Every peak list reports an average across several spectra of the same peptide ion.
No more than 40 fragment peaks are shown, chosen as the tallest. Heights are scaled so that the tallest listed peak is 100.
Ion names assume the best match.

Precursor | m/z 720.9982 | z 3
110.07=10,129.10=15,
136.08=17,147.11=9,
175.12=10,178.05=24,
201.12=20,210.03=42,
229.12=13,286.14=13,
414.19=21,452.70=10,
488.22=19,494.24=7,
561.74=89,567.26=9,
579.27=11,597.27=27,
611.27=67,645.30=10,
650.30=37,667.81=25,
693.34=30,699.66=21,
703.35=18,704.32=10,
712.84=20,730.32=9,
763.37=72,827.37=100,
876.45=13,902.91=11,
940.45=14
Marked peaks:
mz,ion
175.12,y1
567.26,y5
730.32,y6
827.37,y7
414.19,y7²⁺
902.91,y16²⁺
229.12,b2
286.14,b3
494.24,b5
452.70,b9²⁺
488.22,b10²⁺
561.74,b11²⁺
611.27,b12²⁺
667.81,b13²⁺
763.37,y7-CH4SO
876.45,y8-CH4SO
201.12,a2
699.66,prec-CH4SO³⁺
110.07,immonium H
136.08,immonium Y
Peptide matches:
1. VEGAHSGEHAM[Oxidation]VLPYGSTM[Oxidation]R (0.99)
Mods: oxidation on M11 and oxidation on M19; Theoretical neutral mass: 2159.9728 Da; Cleavages seen: 12 of 19

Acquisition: The analysed material came from Escherichia coli. Tandem mass spectra were obtained by HCD.